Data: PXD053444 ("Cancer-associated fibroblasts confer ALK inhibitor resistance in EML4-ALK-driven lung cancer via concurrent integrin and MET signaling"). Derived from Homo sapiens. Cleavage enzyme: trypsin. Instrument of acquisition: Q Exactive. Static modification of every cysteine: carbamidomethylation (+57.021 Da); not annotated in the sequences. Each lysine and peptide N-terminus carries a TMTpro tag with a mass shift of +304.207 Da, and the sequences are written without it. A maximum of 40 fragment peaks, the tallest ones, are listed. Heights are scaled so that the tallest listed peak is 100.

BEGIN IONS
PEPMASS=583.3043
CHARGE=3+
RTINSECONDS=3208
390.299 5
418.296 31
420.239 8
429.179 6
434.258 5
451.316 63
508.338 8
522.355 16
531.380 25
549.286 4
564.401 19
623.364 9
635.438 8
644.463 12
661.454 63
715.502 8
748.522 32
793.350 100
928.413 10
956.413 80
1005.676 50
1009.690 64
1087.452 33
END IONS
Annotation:
451.316 y1
564.401 y2
661.454 y3
434.258 b1
549.286 b2
793.350 b4
956.413 b5
1087.452 b6
928.413 a5
Peptide call: EDEDYMPIK (confidence 99%)
Modifications: only the fixed ones
Calculated mass: 1746.8995 Da
Bonds covered: 7 of 8
Protein match: Peptidyl-prolyl cis-trans isomerase-like 4 (PPIL4, Q8WUA2)
Neutral mass: 1746.891 Da
Order taken from the database: E3-D4